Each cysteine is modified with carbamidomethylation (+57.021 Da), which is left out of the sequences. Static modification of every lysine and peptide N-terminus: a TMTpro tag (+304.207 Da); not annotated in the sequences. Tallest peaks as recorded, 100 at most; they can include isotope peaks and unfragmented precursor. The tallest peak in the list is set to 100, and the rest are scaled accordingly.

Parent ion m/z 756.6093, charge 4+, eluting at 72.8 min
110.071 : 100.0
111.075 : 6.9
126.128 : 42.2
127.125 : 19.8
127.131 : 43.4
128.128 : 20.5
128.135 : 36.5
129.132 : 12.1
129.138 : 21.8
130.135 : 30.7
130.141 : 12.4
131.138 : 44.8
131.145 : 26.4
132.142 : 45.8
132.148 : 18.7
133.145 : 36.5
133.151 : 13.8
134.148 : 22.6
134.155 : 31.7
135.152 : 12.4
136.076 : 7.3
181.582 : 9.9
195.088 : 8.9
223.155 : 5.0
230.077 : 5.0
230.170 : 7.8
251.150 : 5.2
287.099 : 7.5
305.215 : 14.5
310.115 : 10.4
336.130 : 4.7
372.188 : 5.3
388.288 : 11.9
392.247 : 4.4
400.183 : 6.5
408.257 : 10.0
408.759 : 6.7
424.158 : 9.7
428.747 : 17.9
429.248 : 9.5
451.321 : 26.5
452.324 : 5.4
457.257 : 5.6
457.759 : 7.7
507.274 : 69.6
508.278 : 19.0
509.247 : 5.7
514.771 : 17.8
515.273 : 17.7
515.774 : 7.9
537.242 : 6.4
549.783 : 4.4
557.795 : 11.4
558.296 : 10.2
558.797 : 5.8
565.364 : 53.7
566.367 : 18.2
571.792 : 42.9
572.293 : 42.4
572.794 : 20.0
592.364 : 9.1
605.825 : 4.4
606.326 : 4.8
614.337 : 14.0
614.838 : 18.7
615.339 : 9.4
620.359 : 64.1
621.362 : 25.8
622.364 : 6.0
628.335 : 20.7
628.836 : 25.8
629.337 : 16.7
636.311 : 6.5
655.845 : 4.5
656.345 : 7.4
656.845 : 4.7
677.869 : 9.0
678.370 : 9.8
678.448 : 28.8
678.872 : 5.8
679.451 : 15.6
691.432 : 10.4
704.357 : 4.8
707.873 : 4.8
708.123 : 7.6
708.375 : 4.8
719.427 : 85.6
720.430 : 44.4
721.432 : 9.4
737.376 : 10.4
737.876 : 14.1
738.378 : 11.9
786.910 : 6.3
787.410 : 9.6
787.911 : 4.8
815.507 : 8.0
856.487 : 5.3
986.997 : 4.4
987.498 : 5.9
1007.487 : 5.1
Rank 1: SDIVHGDNIVY(ph)SNNS(ph)EHLNK 45% / SDIVHGDNIVYS(ph)NNS(ph)EHLNK 45% / SDIVHGDNIVY(ph)S(ph)NNSEHLNK 5%
Too few site-determining ions to place the modification firmly.
Source protein: Uncharacterized protein (PF3D7_0410900, Q9U0H9)
Residues: 663-682
Protein's organism: Plasmodium falciparum
Peak annotations, assuming the first: {"110.071": "immonium H", "111.075": "immonium H iso1", "126.128": "reporter ion", "127.125": "reporter ion", "127.131": "reporter ion", "128.128": "reporter ion", "128.135": "reporter ion", "129.132": "reporter ion", "129.138": "reporter ion", "130.135": "reporter ion", "130.141": "reporter ion", "131.138": "reporter ion", "131.145": "reporter ion", "132.142": "reporter ion", "132.148": "reporter ion", "133.145": "reporter ion", "133.151": "reporter ion", "134.148": "reporter ion", "134.155": "reporter ion", "135.152": "reporter ion", "136.076": "immonium Y", "195.088": "internal-HG", "223.155": "internal-HL-CO", "230.077": "internal-DN", "251.150": "internal-HL", "287.099": "internal-GDN", "305.215": "tag ion", "310.115": "internal-HGD", "392.247": "b1", "400.183": "internal-GDNI", "408.257": "y4²⁺", "408.759": "y4²⁺ iso1", "424.158": "internal-HGDN", "428.747": "b5²⁺", "429.248": "b5²⁺ iso1", "451.321": "y1", "452.324": "y1 iso1", "457.257": "b6²⁺", "507.274": "b2", "508.278": "b2 iso1", "514.771": "b7²⁺", "515.273": "b7²⁺ iso1", "515.774": "b7²⁺ iso2", "565.364": "y2", "566.367": "y2 iso1", "571.792": "b8²⁺", "572.293": "b8²⁺ iso1", "572.794": "b8²⁺ iso2", "592.364": "a3", "620.359": "b3", "621.362": "b3 iso1", "622.364": "b3 iso2", "628.335": "b9²⁺", "628.836": "b9²⁺ iso1", "629.337": "b9²⁺ iso2", "677.869": "b10²⁺", "678.370": "b10²⁺ iso1", "678.448": "y3", "678.872": "b10²⁺ iso2", "679.451": "y3 iso1", "691.432": "a4", "719.427": "b4", "720.430": "b4 iso1", "721.432": "b4 iso2", "815.507": "y4", "856.487": "b5"}

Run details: The sample derives from Plasmodium falciparum 3D7. Protease used: trypsin. Tandem mass spectra were obtained on Orbitrap Eclipse by means of HCD fragmentation.